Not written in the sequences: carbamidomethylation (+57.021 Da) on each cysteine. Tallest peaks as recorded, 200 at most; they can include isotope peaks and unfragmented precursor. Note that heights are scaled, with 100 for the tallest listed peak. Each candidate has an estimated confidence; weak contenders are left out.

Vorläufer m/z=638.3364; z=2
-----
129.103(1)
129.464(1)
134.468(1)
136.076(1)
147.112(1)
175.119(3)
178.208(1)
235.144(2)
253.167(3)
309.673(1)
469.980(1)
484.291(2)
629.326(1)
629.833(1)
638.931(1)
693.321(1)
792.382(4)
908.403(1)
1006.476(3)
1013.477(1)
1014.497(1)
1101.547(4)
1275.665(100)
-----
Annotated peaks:
1275.665 → precursor
1101.547 → b11
792.382 → y8
1006.476 → y10
175.119 → y1
253.167 → b2-NH3
484.291 → b4
693.321 → y7
629.326 → precursor-H2O^2+
629.833 → precursor-H2O^2+ M+1
Sequence: LRVDVAGTSSDR
Reliability: 0.90
Mods: none
Calculated mass: 1274.6579 Da
Mass error: +0.3 ppm
Matched intensity: 92%
Bonds covered: 4 of 11
Precursor neutral mass: 1274.658 Da
Residues the ladder does not order: L1-R2, V3-D4, A6-D11

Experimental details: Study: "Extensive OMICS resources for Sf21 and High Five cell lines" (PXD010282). The study covers Spodoptera frugiperda and Trichoplusia ni. Sample details: strain: High Five; material: cells; extract: tryptic peptides, high pH reversed-phase prefractionated; method: MaxQuant Andromeda peak list, HCD FTMS. Proteins were digested with trypsin. Peaks come from MaxQuant's processed lists, in which most multiply charged fragments are given as 1+.